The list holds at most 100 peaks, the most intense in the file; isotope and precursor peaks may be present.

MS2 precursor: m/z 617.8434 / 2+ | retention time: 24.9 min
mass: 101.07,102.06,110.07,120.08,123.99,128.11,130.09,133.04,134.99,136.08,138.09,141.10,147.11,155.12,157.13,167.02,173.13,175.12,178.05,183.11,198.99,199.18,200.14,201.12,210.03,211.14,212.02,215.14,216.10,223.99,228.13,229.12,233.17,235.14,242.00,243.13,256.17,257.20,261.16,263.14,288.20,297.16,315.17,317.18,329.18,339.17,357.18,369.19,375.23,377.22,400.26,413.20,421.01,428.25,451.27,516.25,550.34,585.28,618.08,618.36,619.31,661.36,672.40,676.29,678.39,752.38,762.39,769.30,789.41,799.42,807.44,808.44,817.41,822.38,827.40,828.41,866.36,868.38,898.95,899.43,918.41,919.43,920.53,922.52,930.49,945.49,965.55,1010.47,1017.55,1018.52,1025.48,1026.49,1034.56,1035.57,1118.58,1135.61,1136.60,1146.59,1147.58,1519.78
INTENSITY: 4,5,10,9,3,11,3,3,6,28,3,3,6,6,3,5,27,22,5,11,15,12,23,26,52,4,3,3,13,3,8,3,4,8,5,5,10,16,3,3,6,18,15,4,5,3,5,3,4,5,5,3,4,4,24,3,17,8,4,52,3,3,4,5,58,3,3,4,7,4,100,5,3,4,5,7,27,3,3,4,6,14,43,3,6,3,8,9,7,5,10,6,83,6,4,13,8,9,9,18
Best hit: VTNLEQVYIR
Confidence in the match: 0.99
Other contenders: none found
Modified residues: none | Calculated monoisotopic mass: 1233.6717 Da | Matched intensity: 55% | Cleavages seen: 9 of 9 | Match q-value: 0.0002 | Source protein: Small nuclear ribonucleoprotein Sm D3 (ACA1_134990, L8GGP1) | Taxon: Acanthamoeba castellanii | Neutral mass: 1233.672 Da
Assigned peaks:
807.44: y6
1034.56: y8
678.39: y5
920.53: y7
136.08: imm(Y)
173.13: a2
201.12: b2
451.27: y3
200.14: NL-28 internal
175.12: y1
297.16: b3-18
550.34: y4
315.17: b3
216.10: TN internal
1135.61: y9
183.11: b2-18
1136.60: y9 13C
228.13: NL internal
235.14: VY-28 internal
288.20: y2
1035.57: y8 13C
243.13: LE internal
808.44: y6 13C
102.06: imm(E)
329.18: TNL internal
400.26: a4
357.18: NLE internal
101.07: imm(Q)
1118.58: y9-17
428.25: b4
661.36: y5-17
215.14: LE-28 internal
339.17: NLE-18 internal
263.14: VY internal

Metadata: The sample was obtained from Acanthamoeba castellanii str. Neff. The proteins underwent trypsin digestion.